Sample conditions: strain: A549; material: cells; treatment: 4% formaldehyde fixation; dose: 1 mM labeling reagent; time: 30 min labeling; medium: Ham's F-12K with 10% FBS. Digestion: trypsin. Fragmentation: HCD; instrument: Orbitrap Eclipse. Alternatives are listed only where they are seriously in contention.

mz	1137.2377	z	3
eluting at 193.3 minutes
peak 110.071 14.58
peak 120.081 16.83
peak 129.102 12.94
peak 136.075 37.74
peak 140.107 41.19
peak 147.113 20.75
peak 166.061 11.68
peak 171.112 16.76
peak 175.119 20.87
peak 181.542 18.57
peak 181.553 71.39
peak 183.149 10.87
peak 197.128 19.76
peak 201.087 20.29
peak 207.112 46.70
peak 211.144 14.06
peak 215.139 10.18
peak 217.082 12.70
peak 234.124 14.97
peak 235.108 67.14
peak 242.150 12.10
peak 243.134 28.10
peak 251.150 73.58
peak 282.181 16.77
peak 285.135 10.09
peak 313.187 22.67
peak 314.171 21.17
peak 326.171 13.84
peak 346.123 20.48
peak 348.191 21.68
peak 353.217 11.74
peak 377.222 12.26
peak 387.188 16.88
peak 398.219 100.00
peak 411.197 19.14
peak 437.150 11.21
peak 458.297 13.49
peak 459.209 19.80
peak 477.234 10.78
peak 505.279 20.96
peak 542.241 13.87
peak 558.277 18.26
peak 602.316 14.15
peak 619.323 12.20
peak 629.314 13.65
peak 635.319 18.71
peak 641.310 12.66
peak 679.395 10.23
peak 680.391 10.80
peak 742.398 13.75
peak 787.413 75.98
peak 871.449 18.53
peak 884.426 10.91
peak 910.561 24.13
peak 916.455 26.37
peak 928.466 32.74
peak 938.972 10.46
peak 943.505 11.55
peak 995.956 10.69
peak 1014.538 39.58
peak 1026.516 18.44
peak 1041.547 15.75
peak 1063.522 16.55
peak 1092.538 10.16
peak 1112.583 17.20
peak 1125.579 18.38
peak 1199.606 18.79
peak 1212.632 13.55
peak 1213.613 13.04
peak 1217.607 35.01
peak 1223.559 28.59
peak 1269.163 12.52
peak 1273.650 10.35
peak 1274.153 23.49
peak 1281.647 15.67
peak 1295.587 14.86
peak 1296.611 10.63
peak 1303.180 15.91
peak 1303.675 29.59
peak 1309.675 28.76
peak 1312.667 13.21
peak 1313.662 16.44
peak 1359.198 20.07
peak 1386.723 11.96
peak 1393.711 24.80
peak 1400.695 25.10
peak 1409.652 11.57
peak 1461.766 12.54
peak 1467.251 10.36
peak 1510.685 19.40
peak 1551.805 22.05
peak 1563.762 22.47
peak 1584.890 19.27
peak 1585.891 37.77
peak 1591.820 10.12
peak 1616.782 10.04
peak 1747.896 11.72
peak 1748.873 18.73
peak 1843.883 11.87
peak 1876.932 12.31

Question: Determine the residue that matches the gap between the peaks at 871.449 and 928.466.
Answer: Gap 57.017: glycine (G), residue mass 57.021.

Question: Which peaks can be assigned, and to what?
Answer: 110.071 (immonium H) | 129.102 (y1-H2O) | 136.075 (immonium Y) | 147.113 (y1) | 207.112 (a2) | 235.108 (b2) | 242.150 (internal ALG) | 346.123 (internal ESE) | 348.191 (b3) | 387.188 (internal SEVA) | 459.209 (internal LESE) | 477.234 (b4) | 635.319 (y5) | 871.449 (y7) | 928.466 (y8) | 938.972 (y16++) | 1041.547 (y9) | 1063.522 (b10) | 1112.583 (y10) | 1199.606 (y11) | 1217.607 (y21++) | 1274.153 (y22++) | 1309.675 (y23++) | 1313.662 (y12) | 1359.198 (y24++) | 1400.695 (y13) | 1467.251 (y26++) | 1563.762 (y14) | 1748.873 (y15) | 1876.932 (y16)

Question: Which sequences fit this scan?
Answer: AYLESEVAISEELVQK[Carbamidomethyl]YSNSALGHVNC[Carbamidomethyl]TIK, probability 90%

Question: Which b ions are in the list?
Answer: b2, b3, b4 and b10.